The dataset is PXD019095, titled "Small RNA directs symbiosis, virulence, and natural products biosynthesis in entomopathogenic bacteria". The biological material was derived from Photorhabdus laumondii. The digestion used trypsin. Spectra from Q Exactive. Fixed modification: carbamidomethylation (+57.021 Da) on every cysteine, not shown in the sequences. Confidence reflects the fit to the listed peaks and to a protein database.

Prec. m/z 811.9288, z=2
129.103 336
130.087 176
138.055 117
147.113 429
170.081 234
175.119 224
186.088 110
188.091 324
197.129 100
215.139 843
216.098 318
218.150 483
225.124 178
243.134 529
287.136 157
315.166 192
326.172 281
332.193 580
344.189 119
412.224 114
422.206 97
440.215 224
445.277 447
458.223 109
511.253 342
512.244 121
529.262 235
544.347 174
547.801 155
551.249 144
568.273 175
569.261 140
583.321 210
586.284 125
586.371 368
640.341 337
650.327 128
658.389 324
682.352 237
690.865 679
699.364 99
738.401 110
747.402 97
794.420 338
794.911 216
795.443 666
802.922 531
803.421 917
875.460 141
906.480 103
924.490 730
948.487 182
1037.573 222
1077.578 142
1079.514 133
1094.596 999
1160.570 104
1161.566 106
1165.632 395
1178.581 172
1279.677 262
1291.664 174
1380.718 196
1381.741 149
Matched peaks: 147.113 -> y1 +K, 218.150 -> y2 +A, 332.193 -> y3 +N, 445.277 -> y4 +L, 544.347 -> y5 +V, 658.389 -> y6 +N, 795.443 -> y7 +H, 924.490 -> y8 +E, 1037.573 -> y9 +I, 1094.596 -> y10 +G, 547.801 -> y10(2+), 1165.632 -> y11 +A, 583.321 -> y11(2+), 1279.677 -> y12 +N, 640.341 -> y12(2+), 1380.718 -> y13 +T, 690.865 -> y13(2+), 747.402 -> y14(2+) +L, 243.134 -> b2 +EL, 458.223 -> b4 +TN, 529.262 -> b5 +A, 586.284 -> b6 +G, 699.364 -> b7 +I, 1079.514 -> b10 +EHN, 1178.581 -> b11 +V, 1291.664 -> b12 +L, 129.103 -> y1-H2O, 130.087 -> y1-NH3, 315.166 -> y3-NH3, 906.480 -> y8-H2O, 1077.578 -> y10-NH3, 738.401 -> y14-H2O(2+), 225.124 -> b2-H2O, 326.172 -> b3-H2O, 440.215 -> b4-H2O, 511.253 -> b5-H2O, 568.273 -> b6-H2O, 569.261 -> b6-NH3, 1160.570 -> b11-H2O, 215.139 -> a2, 802.922 -> parent-H2O(2+), 803.421 -> parent-NH3(2+), 186.088 -> internal NA, 216.098 -> internal TN, 287.136 -> internal TNA, 1161.566 -> b11-H2O iso1, 1381.741 -> y13 iso1
Interpretation: ELTNAGIEHNVLNAK (99%)
Mods: none
Chemical formula: C69H115N21O24
Monoisotopic mass: 1621.8424 Da
Precursor error: +0.4 ppm
Share of listed intensity explained: 82%
Bonds covered: 14 of 14
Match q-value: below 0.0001
Source protein: Protein translocase subunit SecA (secA, Q7N156)
Position in protein: 468-482
Measured neutral mass: 1621.843 Da
Stretches of unproven order: none